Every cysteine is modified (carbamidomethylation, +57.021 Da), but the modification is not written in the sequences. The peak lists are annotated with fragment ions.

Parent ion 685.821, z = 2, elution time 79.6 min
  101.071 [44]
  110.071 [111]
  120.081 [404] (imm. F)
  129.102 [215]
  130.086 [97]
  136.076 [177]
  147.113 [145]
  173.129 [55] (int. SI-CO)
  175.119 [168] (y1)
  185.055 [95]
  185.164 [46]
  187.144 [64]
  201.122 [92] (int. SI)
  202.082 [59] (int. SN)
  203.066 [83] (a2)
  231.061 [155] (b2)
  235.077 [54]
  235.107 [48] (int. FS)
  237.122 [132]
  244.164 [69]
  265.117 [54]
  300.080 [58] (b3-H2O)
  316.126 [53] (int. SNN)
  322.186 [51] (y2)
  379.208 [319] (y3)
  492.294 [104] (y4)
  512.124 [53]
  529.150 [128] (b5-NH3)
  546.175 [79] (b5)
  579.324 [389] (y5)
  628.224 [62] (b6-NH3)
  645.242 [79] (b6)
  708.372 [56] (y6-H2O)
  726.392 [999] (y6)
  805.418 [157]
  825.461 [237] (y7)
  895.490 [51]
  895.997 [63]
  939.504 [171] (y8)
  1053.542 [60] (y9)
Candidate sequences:
- DDSNNVFSIGFR (prob. 99%)
Modifications: none; Elemental formula: C59H87N17O21; Calculated monoisotopic mass: 1369.6262 Da; Matched intensity: 71%; Bond coverage: 10 of 11; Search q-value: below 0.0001; Source protein: Presequence protease, mitochondrial (A0A7M7PZH9); Protein's organism: Nasonia vitripennis; Residues the ladder does not order: none

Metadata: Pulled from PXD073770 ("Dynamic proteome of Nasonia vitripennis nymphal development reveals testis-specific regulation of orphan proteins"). Organism: Nasonia vitripennis. Proteins were subjected to digestion with trypsin. Recorded on Q Exactive HF.